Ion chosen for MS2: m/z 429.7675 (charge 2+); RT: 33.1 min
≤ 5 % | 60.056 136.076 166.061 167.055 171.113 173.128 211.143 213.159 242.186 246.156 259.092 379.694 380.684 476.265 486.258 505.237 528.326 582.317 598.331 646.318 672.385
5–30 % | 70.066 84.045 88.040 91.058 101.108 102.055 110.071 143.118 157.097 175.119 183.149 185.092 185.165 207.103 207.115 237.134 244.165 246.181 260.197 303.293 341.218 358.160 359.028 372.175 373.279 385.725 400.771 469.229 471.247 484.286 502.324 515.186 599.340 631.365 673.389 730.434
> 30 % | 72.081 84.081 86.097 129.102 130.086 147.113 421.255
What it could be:
1) KVEEILK, probability 50%
2) KVEELIK, probability 50%
These differ only by I and L, which have the same mass.
Precursor neutral mass: 857.520 Da
Matched peaks, assuming the first: 72.081 (immonium V), 84.045 (immonium E-H2O), 84.081 (immonium K-NH3), 86.097 (immonium L/I), 101.108 (a1), 102.055 (immonium E), 129.102 (y1-H2O), 130.086 (y1-NH3), 147.113 (y1), 211.143 (b2-NH3), 242.186 (y2-H2O), 260.197 (y2), 358.160 (int. VEE), 372.175 (int. EEI), 373.279 (y3), 421.255 (precursor-NH3++), 469.229 (b4-NH3), 471.247 (int. VEEI), 486.258 (b4), 502.324 (y4), 582.317 (b5-NH3), 599.340 (b5), 631.365 (y5), 730.434 (y6)

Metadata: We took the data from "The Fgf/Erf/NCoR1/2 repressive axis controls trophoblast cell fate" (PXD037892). Organism: Mus musculus. Sample conditions: strain: TSGFP trophoblast stem cell line; material: trophoblast stem cells; genotype: Tbl1x-3xFlag overexpression; treatment: PD0325901; dose: 3 µM; extract: anti-FLAG co-immunoprecipitation of nuclear extract, on-bead digest; method: Q Exactive HF. Proteins were subjected to digestion with trypsin. Acquired with HCD fragmentation.